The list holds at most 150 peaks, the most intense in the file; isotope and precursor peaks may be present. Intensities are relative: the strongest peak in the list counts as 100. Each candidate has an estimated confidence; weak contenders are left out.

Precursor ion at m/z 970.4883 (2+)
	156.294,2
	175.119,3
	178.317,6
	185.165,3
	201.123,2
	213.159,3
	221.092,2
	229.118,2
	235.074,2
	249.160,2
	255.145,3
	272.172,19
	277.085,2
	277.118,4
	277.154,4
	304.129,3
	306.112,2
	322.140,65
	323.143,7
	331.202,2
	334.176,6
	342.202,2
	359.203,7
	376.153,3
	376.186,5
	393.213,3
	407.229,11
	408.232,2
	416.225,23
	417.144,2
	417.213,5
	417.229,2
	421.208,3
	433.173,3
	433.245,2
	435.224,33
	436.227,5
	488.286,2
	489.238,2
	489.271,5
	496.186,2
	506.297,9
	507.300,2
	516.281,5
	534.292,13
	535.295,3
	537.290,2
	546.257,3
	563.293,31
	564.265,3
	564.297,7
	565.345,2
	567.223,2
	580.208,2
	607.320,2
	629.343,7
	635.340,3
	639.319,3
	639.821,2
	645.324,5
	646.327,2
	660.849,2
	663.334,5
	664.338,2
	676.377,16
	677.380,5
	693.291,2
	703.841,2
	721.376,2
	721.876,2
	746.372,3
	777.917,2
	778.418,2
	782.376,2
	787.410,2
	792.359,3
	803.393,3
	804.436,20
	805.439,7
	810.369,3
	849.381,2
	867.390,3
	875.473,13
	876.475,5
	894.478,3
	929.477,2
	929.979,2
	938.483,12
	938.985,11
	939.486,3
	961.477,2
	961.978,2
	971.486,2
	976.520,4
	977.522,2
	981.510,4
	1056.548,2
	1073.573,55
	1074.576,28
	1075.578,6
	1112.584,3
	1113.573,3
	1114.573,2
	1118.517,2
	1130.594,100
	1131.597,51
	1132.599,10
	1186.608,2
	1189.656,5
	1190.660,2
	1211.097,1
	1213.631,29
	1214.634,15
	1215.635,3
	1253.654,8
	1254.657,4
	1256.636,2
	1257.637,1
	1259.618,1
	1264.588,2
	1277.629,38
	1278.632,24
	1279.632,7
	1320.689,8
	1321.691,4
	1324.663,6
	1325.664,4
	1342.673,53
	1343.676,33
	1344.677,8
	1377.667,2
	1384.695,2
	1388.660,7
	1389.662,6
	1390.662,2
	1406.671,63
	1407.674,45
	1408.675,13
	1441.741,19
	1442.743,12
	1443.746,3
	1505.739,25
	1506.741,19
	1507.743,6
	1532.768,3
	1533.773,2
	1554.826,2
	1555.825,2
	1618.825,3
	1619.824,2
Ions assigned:
175.119  y1
272.172  y2
359.203  y3
416.225  y4
563.293  y5
676.377  y6
804.436  y7
875.473  y8
976.520  y9
1073.573  y10
537.290  y10 2+
1130.594  y11
1277.629  y12
639.319  y12 2+
1406.671  y13
703.841  y13 2+
1505.739  y14
1618.825  y15
322.140  b3
435.224  b4
534.292  b5
663.334  b6
810.369  b7
867.390  b8
1264.588  b12
1377.667  b13
255.145  y2-NH3
787.410  y7-NH3
1056.548  y10-NH3
1112.584  y11-H2O
1113.573  y11-NH3
1213.631  y12-CH4SO
1259.618  y12-H2O
607.320  y12-CH4SO 2+
1342.673  y13-CH4SO
1388.660  y13-H2O
1441.741  y14-CH4SO
1554.826  y15-CH4SO
304.129  b3-H2O
417.213  b4-H2O
516.281  b5-H2O
645.324  b6-H2O
746.372  b7-CH4SO
792.359  b7-H2O
803.393  b8-CH4SO
849.381  b8-H2O
1118.517  b11-H2O
407.229  a4
506.297  a5
635.340  a6
782.376  a7
938.483  precursor-CH4SO 2+
961.477  precursor-H2O 2+
185.165  int(LV-CO)
201.123  int(VE-CO)
213.159  int(LV)
221.092  int(GY)
229.118  int(VE)
249.160  int(YL-CO)
277.085  int(EM[+15.9949])
277.154  int(YL)
334.176  int(GYL)
342.202  int(LVE)
376.153  int(VEM[+15.9949])
433.173  int(VEM[+15.9949]G)
433.245  int(GYLV)
489.238  int(LVEM[+15.9949])
323.143  b3 13C
408.232  a4 13C
417.229  y4 13C
436.227  b4 13C
507.300  a5 13C
535.295  b5 13C
564.297  y5 13C
639.821  y12 2+ 13C
646.327  b6-H2O 13C
664.338  b6 13C
677.380  y6 13C
805.439  y7 13C
876.475  y8 13C
938.985  precursor-CH4SO 2+ 13C
939.486  precursor-CH4SO 2+ 13C2
961.978  precursor-H2O 2+ 13C
977.522  y9 13C
1074.576  y10 13C
1075.578  y10 13C2
1114.573  y11-NH3 13C
1131.597  y11 13C
1132.599  y11 13C2
1214.634  y12-CH4SO 13C
1215.635  y12-CH4SO 13C2
1278.632  y12 13C
1279.632  y12 13C2
1343.676  y13-CH4SO 13C
1344.677  y13-CH4SO 13C2
1389.662  y13-H2O 13C
1390.662  y13-H2O 13C2
1407.674  y13 13C
1408.675  y13 13C2
1442.743  y14-CH4SO 13C
1443.746  y14-CH4SO 13C2
1506.741  y14 13C
1507.743  y14 13C2
1555.825  y15-CH4SO 13C
1619.824  y15 13C
Call: TGYLVEM[+15.9949]GPTAQIFGSPR
Match confidence: confident
PTMs: oxidation on M7
Intensity explained: 89%
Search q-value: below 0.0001
Observed mass: 1938.962 Da
Order not fixed by the main ion series: T1-Y3

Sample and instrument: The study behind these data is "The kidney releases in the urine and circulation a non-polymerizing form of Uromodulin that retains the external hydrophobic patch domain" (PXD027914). Experimental condition: organism: Homo sapiens; method: Orbitrap Fusion Lumos, trypsin digest, EThcD. Peptides were produced with trypsin as the protease. Ion dissociation was performed by HCD.